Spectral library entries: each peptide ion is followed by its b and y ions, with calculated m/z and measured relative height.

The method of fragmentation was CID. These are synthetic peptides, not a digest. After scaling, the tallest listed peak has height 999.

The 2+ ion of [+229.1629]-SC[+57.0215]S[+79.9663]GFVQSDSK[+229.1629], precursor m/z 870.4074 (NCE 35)
mz 317.202 intens 70 <b1>
mz 376.276 intens 589 <y1>
mz 463.308 intens 999 <y2>
mz 477.233 intens 80 <b2>
mz 548.795 intens 20 <y8++>
mz 578.335 intens 70 <y3>
mz 632.295 intens 20 <y9++>
mz 644.231 intens 130 <b3>
mz 665.367 intens 180 <y4>
mz 701.253 intens 70 <b4>
mz 712.310 intens 50 <y10++>
mz 793.425 intens 310 <y5>
mz 848.321 intens 619 <b5>
mz 892.494 intens 220 <y6>
mz 947.390 intens 210 <b6>
mz 1039.562 intens 50 <y7>
mz 1075.448 intens 180 <b7>
mz 1096.584 intens 719 <y8>
mz 1162.480 intens 30 <b8>
mz 1263.582 intens 30 <y9>
mz 1277.507 intens 529 <b9>
mz 1364.539 intens 240 <b10>

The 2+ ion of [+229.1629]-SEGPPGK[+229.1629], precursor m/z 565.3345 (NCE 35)
mz 314.205 intens 40 <y4++>
mz 317.202 intens 190 <b1>
mz 376.276 intens 170 <y1>
mz 407.237 intens 10 <y6++>
mz 433.297 intens 110 <y2>
mz 446.245 intens 839 <b2>
mz 503.266 intens 529 <b3>
mz 530.350 intens 280 <y3>
mz 600.319 intens 90 <b4>
mz 627.403 intens 569 <y4>
mz 684.424 intens 999 <y5>
mz 697.372 intens 20 <b5>
mz 754.393 intens 50 <b6>
mz 813.467 intens 200 <y6>

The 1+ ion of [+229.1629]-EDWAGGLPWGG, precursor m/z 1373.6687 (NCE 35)
mz 474.240 intens 130 <b2>
mz 660.319 intens 130 <b3>
mz 731.356 intens 140 <b4>
mz 788.378 intens 90 <b5>
mz 845.399 intens 549 <b6>
mz 900.436 intens 10 <y9>
mz 958.483 intens 999 <b7>
mz 1055.536 intens 50 <b8>
mz 1241.615 intens 150 <b9>
mz 1298.637 intens 80 <b10>

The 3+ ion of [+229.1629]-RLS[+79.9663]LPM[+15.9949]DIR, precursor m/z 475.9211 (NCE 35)
mz 175.119 intens 30 <y1>
mz 288.203 intens 579 <y2>
mz 464.204 intens 10 <y7++>
mz 512.267 intens 30 <b6++>
mz 520.746 intens 220 <y8++>
mz 569.780 intens 999 <b7++>
mz 626.322 intens 10 <b8++>
mz 647.318 intens 40 <y5>
mz 779.438 intens 10 <b4>

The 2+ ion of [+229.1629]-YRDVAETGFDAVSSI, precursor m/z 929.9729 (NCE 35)
mz 532.782 intens 20 <b7++>
mz 549.335 intens 10 <b2>
mz 561.293 intens 20 <b8++>
mz 591.298 intens 10 <y6>
mz 634.827 intens 40 <b9++>
mz 664.362 intens 130 <b3>
mz 692.341 intens 999 <b10++>
mz 727.859 intens 539 <b11++>
mz 763.430 intens 100 <b4>
mz 777.393 intens 270 <b12++>
mz 820.910 intens 200 <b13++>
mz 834.467 intens 50 <b5>
mz 864.426 intens 110 <b14++>
mz 896.436 intens 20 <y9>
mz 963.510 intens 80 <b6>
mz 1064.557 intens 30 <b7>
mz 1121.579 intens 20 <b8>
mz 1195.584 intens 10 <y12>
mz 1268.647 intens 30 <b9>
mz 1383.674 intens 40 <b10>
mz 1454.711 intens 40 <b11>
mz 1553.780 intens 40 <b12>

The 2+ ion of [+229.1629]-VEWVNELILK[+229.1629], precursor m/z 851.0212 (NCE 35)
mz 329.239 intens 370 <b1>
mz 376.276 intens 819 <y1>
mz 458.281 intens 919 <b2>
mz 489.360 intens 999 <y2>
mz 529.345 intens 10 <y7++>
mz 602.444 intens 619 <y3>
mz 644.361 intens 649 <b3>
mz 715.528 intens 779 <y4>
mz 743.429 intens 699 <b4>
mz 844.570 intens 120 <y5>
mz 857.472 intens 200 <b5>
mz 958.613 intens 939 <y6>
mz 986.514 intens 749 <b6>
mz 1057.682 intens 549 <y7>
mz 1099.599 intens 689 <b7>
mz 1212.683 intens 839 <b8>
mz 1243.761 intens 769 <y8>
mz 1325.767 intens 529 <b9>
mz 1372.804 intens 629 <y9>

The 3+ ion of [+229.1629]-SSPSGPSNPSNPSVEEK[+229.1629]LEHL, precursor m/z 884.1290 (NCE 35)
mz 269.161 intens 46 <y2>
mz 317.202 intens 15 <b1>
mz 398.203 intens 31 <y3>
mz 404.234 intens 61 <b2>
mz 434.776 intens 31 <y5++>
mz 499.298 intens 46 <y6++>
mz 501.287 intens 15 <b3>
mz 511.287 intens 61 <y4>
mz 563.819 intens 15 <y7++>
mz 588.319 intens 138 <b4>
mz 613.353 intens 61 <y8++>
mz 645.341 intens 184 <b5>
mz 656.869 intens 77 <y9++>
mz 705.396 intens 446 <y10++>
mz 742.393 intens 61 <b6>
mz 805.933 intens 200 <y12++>
mz 829.425 intens 215 <b7>
mz 854.459 intens 430 <y13++>
mz 868.545 intens 323 <y5>
mz 911.481 intens 15 <y14++>
mz 943.468 intens 738 <b8>
mz 997.588 intens 108 <y6>
mz 1003.523 intens 108 <y16++>
mz 1032.034 intens 61 <y17++>
mz 1040.521 intens 15 <b9>
mz 1070.550 intens 215 <b17++>
mz 1075.550 intens 31 <y18++>
mz 1124.076 intens 61 <y19++>
mz 1126.631 intens 461 <y7>
mz 1127.553 intens 292 <b10>
mz 1167.592 intens 61 <y20++>
mz 1191.613 intens 999 <b19++>
mz 1225.699 intens 123 <y8>
mz 1241.596 intens 354 <b11>
mz 1260.143 intens 31 <b20++>
mz 1312.731 intens 61 <y9>
mz 1409.784 intens 338 <y10>
mz 1523.827 intens 46 <y11>
mz 1524.749 intens 46 <b14>
mz 1610.859 intens 123 <y12>
mz 1707.911 intens 31 <y13>
mz 1782.834 intens 15 <b16>

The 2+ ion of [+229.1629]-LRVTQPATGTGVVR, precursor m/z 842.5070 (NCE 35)
mz 343.254 intens 77 <b1>
mz 430.277 intens 77 <y4>
mz 498.314 intens 51 <b7++>
mz 499.355 intens 230 <b2>
mz 531.325 intens 26 <y5>
mz 548.837 intens 51 <b8++>
mz 577.348 intens 77 <b9++>
mz 588.346 intens 128 <y6>
mz 598.424 intens 51 <b3>
mz 627.872 intens 128 <b10++>
mz 656.383 intens 692 <b11++>
mz 671.383 intens 230 <y13++>
mz 689.394 intens 102 <y7>
mz 699.471 intens 102 <b4>
mz 705.917 intens 999 <b12++>
mz 755.451 intens 743 <b13++>
mz 760.431 intens 51 <y8>
mz 827.530 intens 359 <b5>
mz 857.484 intens 538 <y9>
mz 985.543 intens 154 <y10>
mz 995.620 intens 128 <b7>
mz 1086.590 intens 282 <y11>
mz 1096.668 intens 102 <b8>
mz 1153.689 intens 77 <b9>
mz 1185.659 intens 563 <y12>
mz 1254.737 intens 102 <b10>
mz 1311.758 intens 102 <b11>
mz 1410.827 intens 128 <b12>
mz 1509.895 intens 743 <b13>